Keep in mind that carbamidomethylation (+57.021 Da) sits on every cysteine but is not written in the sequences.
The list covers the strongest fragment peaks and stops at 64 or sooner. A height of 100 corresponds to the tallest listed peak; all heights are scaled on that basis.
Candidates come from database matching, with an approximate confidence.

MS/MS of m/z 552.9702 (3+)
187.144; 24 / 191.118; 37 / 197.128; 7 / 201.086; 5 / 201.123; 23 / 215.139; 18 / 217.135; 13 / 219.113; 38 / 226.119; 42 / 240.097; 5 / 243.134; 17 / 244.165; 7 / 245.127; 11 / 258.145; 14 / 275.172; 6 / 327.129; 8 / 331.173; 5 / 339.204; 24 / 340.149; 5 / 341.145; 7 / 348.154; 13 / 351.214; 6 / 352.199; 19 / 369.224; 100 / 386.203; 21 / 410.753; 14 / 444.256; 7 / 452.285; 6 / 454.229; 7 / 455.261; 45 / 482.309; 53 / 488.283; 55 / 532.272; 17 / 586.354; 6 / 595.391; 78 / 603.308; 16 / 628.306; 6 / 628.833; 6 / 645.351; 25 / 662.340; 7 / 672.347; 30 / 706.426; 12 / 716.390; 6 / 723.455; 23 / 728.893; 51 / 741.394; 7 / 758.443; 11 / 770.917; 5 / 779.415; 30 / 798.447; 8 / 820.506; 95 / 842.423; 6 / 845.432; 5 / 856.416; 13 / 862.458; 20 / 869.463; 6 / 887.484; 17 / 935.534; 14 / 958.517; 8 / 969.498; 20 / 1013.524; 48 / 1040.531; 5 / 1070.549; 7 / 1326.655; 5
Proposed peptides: {"VTLSSRPAEIDALER": 0.99}
Formula: C70H121N21O25; Mass error: +2.7 ppm; Bonds covered: 9 of 14; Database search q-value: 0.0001; Source protein: ATP-dependent Clp protease subunit, heat shock protein 100 (HSP100) (LMXM_08_29_1270, E9ALU6); Residues: 402-416; Species: Leishmania mexicana; Order taken from the database: S5-R6, P7-A8, A12-R15
Assigned peaks: 488.283 -> y4, 728.893 -> y13^2+, 1013.524 -> y9, 779.415 -> y14^2+, 672.347 -> y12^2+, 201.123 -> b2, 603.308 -> y5, 444.256 -> LSSR internal, 628.833 -> y11^2+, 716.390 -> y6, 331.173 -> SSR internal, 1326.655 -> y12-NH3, 845.432 -> y7
Probable co-eluting peptide: AVDPQLLPPR (2+), giving 369.224 -> y3, 482.309 -> y4, 595.391 -> y5, 723.455 -> y6, 820.506 -> y7, 935.534 -> y8

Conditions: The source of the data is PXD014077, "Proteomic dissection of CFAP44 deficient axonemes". The sample is from Leishmania mexicana MHOM/GT/2001/U1103. Recorded for this sample: strain: MHOM/GT/2001/U1103 Cas9 T7; material: flagellar skeletons (axonemes) of promastigotes; genotype: parental (Cas9 T7); extract: detergent- and salt-insoluble flagellar skeleton fraction. Proteolysis: trypsin. Mass spectrometer: Q Exactive. Fragmentation method: HCD.